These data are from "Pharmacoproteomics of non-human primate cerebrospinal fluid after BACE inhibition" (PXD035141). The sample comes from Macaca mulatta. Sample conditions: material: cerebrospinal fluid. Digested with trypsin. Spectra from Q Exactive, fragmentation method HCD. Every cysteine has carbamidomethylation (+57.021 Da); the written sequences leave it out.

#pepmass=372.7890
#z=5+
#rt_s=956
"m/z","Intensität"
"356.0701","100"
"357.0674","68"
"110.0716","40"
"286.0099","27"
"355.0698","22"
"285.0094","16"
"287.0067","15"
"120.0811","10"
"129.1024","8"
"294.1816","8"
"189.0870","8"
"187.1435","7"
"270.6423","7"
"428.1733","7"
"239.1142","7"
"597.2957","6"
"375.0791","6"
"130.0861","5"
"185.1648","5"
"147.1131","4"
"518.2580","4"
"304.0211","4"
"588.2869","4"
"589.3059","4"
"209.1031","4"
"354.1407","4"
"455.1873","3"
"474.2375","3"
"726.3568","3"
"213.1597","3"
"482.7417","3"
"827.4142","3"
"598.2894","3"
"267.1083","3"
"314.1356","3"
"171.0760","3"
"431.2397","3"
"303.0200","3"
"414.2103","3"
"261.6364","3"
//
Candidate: VSEHTLGTAHTHSAHFK
How sure: 99%
Modifications: none | Elemental formula: C81H122N26O25 | Precursor mass error: +0.6 ppm | Matched intensity: 26% | Bond coverage: 9 of 16 | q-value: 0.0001 | Neutral mass: 1858.909 Da
Peak identities: 110.0716 is imm(H) | 120.0811 is imm(F) | 129.1024 is y(1)-H2O | 130.0861 is y(1)-NH3 | 147.1131 is y(1) | 294.1816 is y(2) | 354.1407 is int SEH | 414.2103 is y(7)(2+) | 431.2397 is y(3) | 455.1873 is int SEHT | 482.7417 is y(8)(2+) | 518.2580 is y(9)(2+) | 588.2869 is y(11)-H2O(2+) | 589.3059 is y(5) | 597.2957 is y(11)(2+) | 726.3568 is y(6) | 827.4142 is y(7)